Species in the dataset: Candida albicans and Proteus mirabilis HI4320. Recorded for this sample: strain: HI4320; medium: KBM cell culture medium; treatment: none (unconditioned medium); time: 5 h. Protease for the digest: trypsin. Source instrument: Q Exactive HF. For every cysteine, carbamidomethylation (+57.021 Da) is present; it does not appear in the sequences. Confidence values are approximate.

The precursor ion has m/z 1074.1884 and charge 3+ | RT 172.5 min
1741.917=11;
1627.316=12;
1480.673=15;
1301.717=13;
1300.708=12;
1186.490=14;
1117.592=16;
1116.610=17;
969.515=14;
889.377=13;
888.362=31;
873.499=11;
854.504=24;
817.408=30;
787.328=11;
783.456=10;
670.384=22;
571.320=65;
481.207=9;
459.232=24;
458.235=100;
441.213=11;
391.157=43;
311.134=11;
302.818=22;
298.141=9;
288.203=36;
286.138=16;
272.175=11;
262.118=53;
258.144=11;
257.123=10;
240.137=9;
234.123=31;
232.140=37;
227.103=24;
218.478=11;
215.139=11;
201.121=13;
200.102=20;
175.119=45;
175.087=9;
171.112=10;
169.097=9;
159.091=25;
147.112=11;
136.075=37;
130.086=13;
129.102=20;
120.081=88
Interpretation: HGVCAFDTPEAFFGQQQALFDALVLPEGR
Estimated confidence: 0.90
Modified residues: only the fixed ones; Molecular formula: C146H214N38O43S; Monoisotopic mass: 3219.5448 Da; Mass error: -0.4 ppm; Explained intensity: 49%; Bonds covered: 11 of 28; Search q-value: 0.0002; Protein: Lipoprotein (PMI0046, B4F2Y2); Species: Proteus mirabilis; Neutral mass: 3219.543 Da
Ion assignments: 458.235 is y4, 120.081 is immonium F, 571.320 is y5, 175.119 is y1, 232.140 is y2, 888.362 is b8, 227.103 is int(PE), 854.504 is y8, 670.384 is y6, 200.102 is int(QA), 1116.610 is y10, 1301.717 is y12 isotope, 1300.708 is y12, 441.213 is y4-NH3, 1741.917 is y16, 787.328 is b7, 257.123 is int(QQ), 298.141 is int(PEA)